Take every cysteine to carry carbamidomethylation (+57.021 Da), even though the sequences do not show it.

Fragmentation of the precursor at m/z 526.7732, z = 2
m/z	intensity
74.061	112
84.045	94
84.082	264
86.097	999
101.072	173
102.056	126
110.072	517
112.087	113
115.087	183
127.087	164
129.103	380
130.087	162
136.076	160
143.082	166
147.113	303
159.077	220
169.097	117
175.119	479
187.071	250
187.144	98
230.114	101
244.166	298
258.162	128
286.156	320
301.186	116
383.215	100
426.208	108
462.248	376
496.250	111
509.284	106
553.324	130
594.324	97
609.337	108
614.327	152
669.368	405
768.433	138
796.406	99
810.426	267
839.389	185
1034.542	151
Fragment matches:
175.119  y1 +R
496.250  y4 +AYS
609.337  y5 +I
143.082  b2 +AA
115.087  a2
74.061  T immonium
84.045  E-H2O immonium
86.097  L/I immonium
102.056  E immonium
112.087  R-NH3 immonium
136.076  Y immonium
What it could be:
1) AAETAIAYSR - 75%
2) SARELHDPK - 10%
Another sequence also explains some of the peaks.

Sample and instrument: Sample source (organism): Streptomyces rimosus subsp. rimosus. Sample details: material: cells. Proteins were digested with trypsin. The experiment used Q Exactive HF as its mass spectrometer. Charge deconvolution was applied to those fragments whose charge was readable.